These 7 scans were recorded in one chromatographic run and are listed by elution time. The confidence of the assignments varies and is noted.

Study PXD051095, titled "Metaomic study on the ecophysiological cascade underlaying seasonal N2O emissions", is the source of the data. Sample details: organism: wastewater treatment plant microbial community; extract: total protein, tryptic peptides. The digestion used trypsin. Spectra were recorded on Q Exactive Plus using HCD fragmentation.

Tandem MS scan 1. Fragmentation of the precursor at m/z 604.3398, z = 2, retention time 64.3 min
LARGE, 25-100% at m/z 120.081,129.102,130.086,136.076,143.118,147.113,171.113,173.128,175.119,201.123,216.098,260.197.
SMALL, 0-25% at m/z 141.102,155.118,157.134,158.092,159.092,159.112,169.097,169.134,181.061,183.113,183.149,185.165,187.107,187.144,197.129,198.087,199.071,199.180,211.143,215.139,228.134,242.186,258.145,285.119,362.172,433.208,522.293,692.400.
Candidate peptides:
1. ISQSVAVFDIK at M+1 - very strong, 99%
Chemical formula: C55H91N13O17 | Theoretical neutral mass: 1205.6656 Da | Order not fixed by the main ion series: I1-S2, Q3-V5, A6-V7, F8-D9
Peaks accounted for: 120.08 (immonium F), 129.10 (y1-H2O), 130.09 (y1-NH3), 147.11 (y1), 173.13 (a2), 183.11 (b2-H2O), 201.12 (b2), 242.19 (y2-H2O), 258.15 (internal SVA), 260.20 (y2), 362.17 (internal VFD), 433.21 (internal AVFD), 522.29 (y4), 692.40 (y6)

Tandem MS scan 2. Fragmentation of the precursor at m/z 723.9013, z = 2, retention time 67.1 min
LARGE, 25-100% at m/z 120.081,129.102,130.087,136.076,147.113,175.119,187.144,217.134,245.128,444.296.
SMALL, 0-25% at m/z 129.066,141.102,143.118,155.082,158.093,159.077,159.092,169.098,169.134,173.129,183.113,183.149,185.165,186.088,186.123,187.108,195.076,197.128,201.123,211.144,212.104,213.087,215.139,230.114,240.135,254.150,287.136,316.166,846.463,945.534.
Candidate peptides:
1. TQGTIVSVTDGIVR at M+1 - strong, 85%
Chemical formula: C61H108N18O22 | Theoretical neutral mass: 1444.7886 Da | Order not fixed by the main ion series: T1-Q2, T4-I5, S7-D10, G11-V13
Peaks accounted for: 158.09 (y1-NH3), 175.12 (y1), 212.10 (b2-H2O), 213.09 (b2-NH3), 230.11 (b2), 287.14 (b3), 444.30 (y4), 846.46 (y8), 945.53 (y9)

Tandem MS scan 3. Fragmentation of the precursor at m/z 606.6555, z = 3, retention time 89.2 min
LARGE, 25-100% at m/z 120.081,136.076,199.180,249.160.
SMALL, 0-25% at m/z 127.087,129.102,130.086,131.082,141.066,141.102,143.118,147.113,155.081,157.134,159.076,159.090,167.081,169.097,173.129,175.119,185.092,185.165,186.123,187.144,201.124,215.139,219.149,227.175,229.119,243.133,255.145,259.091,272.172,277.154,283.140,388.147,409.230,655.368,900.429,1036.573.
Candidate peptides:
1. YLEEFVPGQVFVHPR at M+1 - moderate, 70%
Peaks accounted for: 120.08 (immonium F), 127.09 (internal PG-CO), 136.08 (immonium Y), 155.08 (internal PG), 175.12 (y1), 215.14 (internal LE-CO), 243.13 (internal LE), 249.16 (a2), 255.15 (y2-NH3), 259.09 (internal EE), 272.17 (y2), 277.15 (b2), 283.14 (internal PGQ), 409.23 (y3), 655.37 (y5), 1036.57 (y9)

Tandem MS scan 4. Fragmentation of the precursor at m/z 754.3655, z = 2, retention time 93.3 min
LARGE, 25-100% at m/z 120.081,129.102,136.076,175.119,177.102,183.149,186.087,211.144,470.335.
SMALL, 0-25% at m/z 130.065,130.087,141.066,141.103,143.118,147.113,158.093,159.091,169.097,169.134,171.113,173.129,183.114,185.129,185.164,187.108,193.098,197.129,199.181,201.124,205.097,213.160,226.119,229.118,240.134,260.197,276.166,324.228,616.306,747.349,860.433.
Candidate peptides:
1. GFIDDVIMPNETR at M+1 - very strong, 99%
Chemical formula: C65H103N17O22S | Theoretical neutral mass: 1505.7184 Da | Order not fixed by the main ion series: G1-F2, I3-V6, P9-E11
Peaks accounted for: 120.08 (immonium F), 158.09 (y1-NH3), 175.12 (y1), 177.10 (a2), 205.10 (b2), 276.17 (y2), 616.31 (y5), 747.35 (y6), 860.43 (y7)

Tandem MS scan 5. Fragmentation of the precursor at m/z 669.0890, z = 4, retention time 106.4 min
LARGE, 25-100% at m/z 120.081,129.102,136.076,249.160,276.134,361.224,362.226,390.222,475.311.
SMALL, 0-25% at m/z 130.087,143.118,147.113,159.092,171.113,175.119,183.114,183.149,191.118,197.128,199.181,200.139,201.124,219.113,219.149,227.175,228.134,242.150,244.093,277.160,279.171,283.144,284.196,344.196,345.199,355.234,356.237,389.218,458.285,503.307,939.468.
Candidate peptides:
1. IYFVNEGLNLTANFHPIGSHWDK at M+1 - weak, 60%
Peaks accounted for: 120.08 (immonium F), 129.10 (y1-H2O), 130.09 (y1-NH3), 136.08 (immonium Y), 147.11 (y1), 159.09 (immonium W), 249.16 (a2), 277.16 (b2), 939.47 (y8)

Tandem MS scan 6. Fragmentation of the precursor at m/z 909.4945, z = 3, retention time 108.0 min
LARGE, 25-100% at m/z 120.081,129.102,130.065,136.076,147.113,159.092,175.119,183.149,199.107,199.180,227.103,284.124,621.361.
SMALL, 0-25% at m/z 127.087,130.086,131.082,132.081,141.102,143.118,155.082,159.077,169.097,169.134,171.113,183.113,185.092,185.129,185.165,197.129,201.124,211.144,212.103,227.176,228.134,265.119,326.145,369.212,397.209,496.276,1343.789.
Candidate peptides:
1. SAPGGNVDALNWVTPEGIVVKPLYTK at M+1 - weak, 60%
Peaks accounted for: 129.10 (y1-H2O), 130.09 (y1-NH3), 131.08 (a2), 136.08 (immonium Y), 147.11 (y1), 159.08 (b2), 159.09 (immonium W), 212.10 (internal PGG), 228.13 (a3), 284.12 (internal PEG), 326.15 (internal PGGN), 397.21 (internal PEGI), 496.28 (internal PEGIV), 621.36 (y5), 1343.79 (y12)

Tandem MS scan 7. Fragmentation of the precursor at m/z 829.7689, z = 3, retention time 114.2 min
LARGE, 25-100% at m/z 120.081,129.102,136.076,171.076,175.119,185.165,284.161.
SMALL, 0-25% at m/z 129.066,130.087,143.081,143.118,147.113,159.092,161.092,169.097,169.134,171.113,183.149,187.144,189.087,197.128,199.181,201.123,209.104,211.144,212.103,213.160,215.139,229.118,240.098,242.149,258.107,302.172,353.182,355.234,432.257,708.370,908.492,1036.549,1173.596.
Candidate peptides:
1. STLVEQLIQTEAHQSIFESAVR at M+1 - strong, 90%
Chemical formula: C108H176N30O37 | Theoretical neutral mass: 2485.2813 Da | Order not fixed by the main ion series: S1-T2, V4-A12, S15-I16, F17-E18, S19-V21
Peaks accounted for: 120.08 (immonium F), 143.12 (internal AV-CO), 161.09 (a2), 171.08 (b2-H2O), 171.11 (internal AV), 175.12 (y1), 185.17 (internal LV-CO), 187.14 (internal TL-CO), 189.09 (b2), 197.13 (internal TL-H2O), 201.12 (internal SI), 209.10 (internal AH), 213.16 (internal LV), 215.14 (internal TL), 229.12 (internal VE), 240.10 (internal EQ-H2O), 242.15 (internal QL), 258.11 (internal EQ), 284.16 (b3-H2O), 302.17 (b3), 355.23 (internal QLI), 432.26 (y4), 708.37 (y6), 908.49 (y8), 1036.55 (y9), 1173.60 (y10)